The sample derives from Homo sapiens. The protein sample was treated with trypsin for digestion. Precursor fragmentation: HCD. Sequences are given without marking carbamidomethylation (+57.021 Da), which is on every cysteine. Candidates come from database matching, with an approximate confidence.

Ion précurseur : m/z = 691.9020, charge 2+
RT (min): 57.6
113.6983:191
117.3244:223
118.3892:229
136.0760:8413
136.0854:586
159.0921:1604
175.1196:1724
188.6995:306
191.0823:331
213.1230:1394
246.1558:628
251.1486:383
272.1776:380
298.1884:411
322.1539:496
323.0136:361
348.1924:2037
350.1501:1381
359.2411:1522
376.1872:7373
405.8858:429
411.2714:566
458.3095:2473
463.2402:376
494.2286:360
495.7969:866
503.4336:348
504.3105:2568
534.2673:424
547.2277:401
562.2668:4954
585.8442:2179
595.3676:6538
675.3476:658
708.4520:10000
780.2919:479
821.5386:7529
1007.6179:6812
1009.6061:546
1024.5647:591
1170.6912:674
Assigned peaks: 175.1196 [y1 +R], 246.1558 [y2 +A], 359.2411 [y3 +I], 458.3095 [y4 +V], 595.3676 [y5 +H], 298.1884 [y5++], 708.4520 [y6 +L], 821.5386 [y7 +L], 411.2714 [y7++], 1007.6179 [y8 +W], 504.3105 [y8++], 1170.6912 [y9 +Y], 585.8442 [y9++], 213.1230 [b2 +(+42.01)-GL], 376.1872 [b3 +Y], 562.2668 [b4 +W], 675.3476 [b5 +L], 1024.5647 [b8 +LHV], 495.7969 [y8-NH3++], 348.1924 [a3], 251.1486 [internal LH], 322.1539 [internal YW-CO], 350.1501 [internal YW], 136.0760 [imm Y], 159.0921 [imm W]
Interpretation: (+42.01)-GLYWLLHVIAR
Confidence in the match: 99%
Alternatives: none
Mods: acetylation on the N-terminus
Calculated mass: 1381.7870 Da
Precursor error: +1.7 ppm
Explained intensity: 93%
Bond coverage: 9 of 10
Source protein: ADP-ribosylation factor-like protein 13B (ARL13B, Q3SXY8)
Protein positions: 182-192
Species: Homo sapiens
Measured neutral mass: 1381.789 Da
Residues the ladder does not order: G1-L2